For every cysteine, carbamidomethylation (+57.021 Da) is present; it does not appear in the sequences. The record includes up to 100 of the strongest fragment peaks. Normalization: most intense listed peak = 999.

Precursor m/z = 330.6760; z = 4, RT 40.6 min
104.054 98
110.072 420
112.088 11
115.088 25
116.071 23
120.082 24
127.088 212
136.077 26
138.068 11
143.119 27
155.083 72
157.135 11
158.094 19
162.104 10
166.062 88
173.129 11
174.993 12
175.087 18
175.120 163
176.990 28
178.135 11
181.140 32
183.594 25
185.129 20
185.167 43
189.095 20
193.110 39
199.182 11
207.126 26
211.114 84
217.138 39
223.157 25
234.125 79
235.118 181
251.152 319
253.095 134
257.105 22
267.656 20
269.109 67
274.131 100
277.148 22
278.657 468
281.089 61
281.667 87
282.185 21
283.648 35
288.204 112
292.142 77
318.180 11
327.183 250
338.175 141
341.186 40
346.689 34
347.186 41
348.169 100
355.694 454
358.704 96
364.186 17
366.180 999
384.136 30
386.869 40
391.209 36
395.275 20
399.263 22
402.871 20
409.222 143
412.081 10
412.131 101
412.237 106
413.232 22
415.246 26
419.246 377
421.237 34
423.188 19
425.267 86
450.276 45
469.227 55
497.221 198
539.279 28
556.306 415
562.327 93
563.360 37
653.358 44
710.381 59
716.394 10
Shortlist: {"LHDMLGPHMLR": "high"}
PTMs: none
Calculated mass: 1318.6638 Da
Matched intensity: 69%
Bonds covered: 10 of 10
From protein: Chromodomain-helicase-DNA-binding protein 4 (CHD4, Q14839)
Residues: 946-956
Species: Homo sapiens
Precursor neutral mass: 1318.675 Da
Fragment matches: 175.120 (y1), 288.204 (y2), 419.246 (y3), 556.306 (y4), 278.657 (y4++), 653.358 (y5), 327.183 (y5++), 710.381 (y6), 355.694 (y6++), 412.237 (y7++), 402.871 (y10+++), 251.152 (b2), 366.180 (b3), 183.594 (b3++), 497.221 (b4), 158.094 (y1-NH3), 539.279 (y4-NH3), 348.169 (b3-H2O), 223.157 (a2), 469.227 (a4), 127.088 (int GP-CO), 155.083 (int GP), 253.095 (int HD), 269.109 (int HM), 292.142 (int GPH), 384.136 (int HDM), 104.054 (imm M), 110.072 (imm H), 112.088 (imm R-NH3)

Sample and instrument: Organism(s): Homo sapiens. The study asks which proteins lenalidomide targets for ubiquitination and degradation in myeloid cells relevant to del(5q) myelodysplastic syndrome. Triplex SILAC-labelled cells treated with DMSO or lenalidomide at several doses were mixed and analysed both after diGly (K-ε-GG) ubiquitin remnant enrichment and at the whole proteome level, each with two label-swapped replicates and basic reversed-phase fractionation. Conditions of this sample: extract: whole proteome; method: triplex SILAC (light/medium/heavy), basic reversed-phase fractionation, Q Exactive; silac mix: light DMSO, medium lenalidomide 1 uM, heavy lenalidomide 10 uM; fraction: 18. The protease used was trypsin. Fragmentation = HCD.